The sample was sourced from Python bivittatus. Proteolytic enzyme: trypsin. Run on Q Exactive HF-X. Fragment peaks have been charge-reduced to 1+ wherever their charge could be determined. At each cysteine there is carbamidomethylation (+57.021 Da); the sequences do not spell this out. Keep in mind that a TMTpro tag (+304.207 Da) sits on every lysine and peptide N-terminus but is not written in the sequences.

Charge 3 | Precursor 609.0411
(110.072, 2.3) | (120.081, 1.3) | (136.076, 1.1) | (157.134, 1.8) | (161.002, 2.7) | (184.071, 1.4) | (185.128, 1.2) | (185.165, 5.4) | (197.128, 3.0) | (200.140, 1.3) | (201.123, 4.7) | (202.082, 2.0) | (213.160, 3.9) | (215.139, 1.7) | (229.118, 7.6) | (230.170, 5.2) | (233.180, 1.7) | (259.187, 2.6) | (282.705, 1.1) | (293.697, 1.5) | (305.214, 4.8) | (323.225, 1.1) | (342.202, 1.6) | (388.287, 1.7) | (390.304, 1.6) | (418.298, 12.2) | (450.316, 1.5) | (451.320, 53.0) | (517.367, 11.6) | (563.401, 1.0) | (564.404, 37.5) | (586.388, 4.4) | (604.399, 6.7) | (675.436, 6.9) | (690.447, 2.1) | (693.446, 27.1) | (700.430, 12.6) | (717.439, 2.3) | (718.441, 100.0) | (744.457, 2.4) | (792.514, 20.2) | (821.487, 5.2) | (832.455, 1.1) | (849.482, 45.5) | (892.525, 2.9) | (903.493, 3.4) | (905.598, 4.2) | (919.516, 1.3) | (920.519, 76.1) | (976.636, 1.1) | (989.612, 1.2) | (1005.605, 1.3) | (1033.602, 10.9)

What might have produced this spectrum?
- LVSNMAIVEIK - almost certain

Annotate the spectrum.
m/z 451.32: y1
m/z 564.40: y2
m/z 282.71: y2(2+)
m/z 693.45: y3
m/z 792.51: y4
m/z 905.60: y5
m/z 976.64: y6
m/z 418.30: b1
m/z 517.37: b2
m/z 604.40: b3
m/z 718.44: b4
m/z 849.48: b5
m/z 920.52: b6
m/z 1033.60: b7
m/z 675.44: y3-H2O
m/z 586.39: b3-H2O
m/z 700.43: b4-H2O
m/z 832.46: b5-NH3
m/z 903.49: b6-NH3
m/z 390.30: a1
m/z 690.45: a4
m/z 821.49: a5
m/z 892.53: a6
m/z 1005.61: a7
m/z 157.13: AI-CO internal
m/z 184.07: SN-H2O internal
m/z 185.13: AI internal
m/z 185.17: IV-CO internal
m/z 201.12: VE-CO internal
m/z 202.08: SN internal
m/z 213.16: IV internal
m/z 229.12: VE internal
m/z 342.20: IVE internal
m/z 305.21: whole tag

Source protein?
Alpha-2-macroglobulin-like (LOC103048567, A0A9F5J193), residues 1454 to 1464 (shared; other genes: 1).

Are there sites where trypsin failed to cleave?
Zero.

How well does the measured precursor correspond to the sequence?
Compared with the calculated m/z (609.0419), the error amounts to -1.4 ppm.